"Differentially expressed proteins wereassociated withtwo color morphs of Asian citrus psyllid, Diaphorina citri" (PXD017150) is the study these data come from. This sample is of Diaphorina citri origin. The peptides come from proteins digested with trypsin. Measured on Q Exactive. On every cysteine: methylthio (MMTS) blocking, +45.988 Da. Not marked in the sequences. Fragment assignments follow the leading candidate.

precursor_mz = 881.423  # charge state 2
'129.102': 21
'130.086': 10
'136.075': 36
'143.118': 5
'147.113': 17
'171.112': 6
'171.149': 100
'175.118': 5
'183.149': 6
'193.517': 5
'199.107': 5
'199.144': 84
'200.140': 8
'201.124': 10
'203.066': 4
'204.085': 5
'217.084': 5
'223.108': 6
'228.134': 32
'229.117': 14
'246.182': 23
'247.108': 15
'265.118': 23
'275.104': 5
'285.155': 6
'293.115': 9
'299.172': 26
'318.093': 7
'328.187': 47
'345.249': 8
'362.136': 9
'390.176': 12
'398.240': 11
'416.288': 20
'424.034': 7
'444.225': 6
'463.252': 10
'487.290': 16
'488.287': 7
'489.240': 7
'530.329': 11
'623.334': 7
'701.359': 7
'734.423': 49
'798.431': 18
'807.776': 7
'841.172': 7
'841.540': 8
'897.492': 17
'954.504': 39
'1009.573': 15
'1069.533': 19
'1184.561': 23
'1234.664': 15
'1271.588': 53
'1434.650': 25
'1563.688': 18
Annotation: 147.11 (y1); 246.18 (y2); 345.25 (y3); 416.29 (y4); 530.33 (y5); 734.42 (y7); 897.49 (y8); 954.50 (y9); 1069.53 (y10); 1184.56 (y11); 1271.59 (y12); 1434.65 (y13); 1563.69 (y14); 199.14 (b2); 328.19 (b3); 129.10 (y1-H2O); 130.09 (y1-NH3); 171.15 (a2); 143.12 (int. AV-CO); 171.11 (int. AV); 201.12 (int. VE-CO); 203.07 (int. SD); 229.12 (int. VE); 265.12 (int. EY-CO); 275.10 (int. EY-H2O); 285.16 (int. NAV); 293.12 (int. EY); 318.09 (int. SDD); 390.18 (int. GFNA); 136.08 (Y immonium)
Sequences that fit:
- VVEYSDDGYGFNAVVK 0.99
PTMs: none; Calculated monoisotopic mass: 1760.8257 Da; Explained intensity: 72%; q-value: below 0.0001; Residues the ladder does not order: G10-F11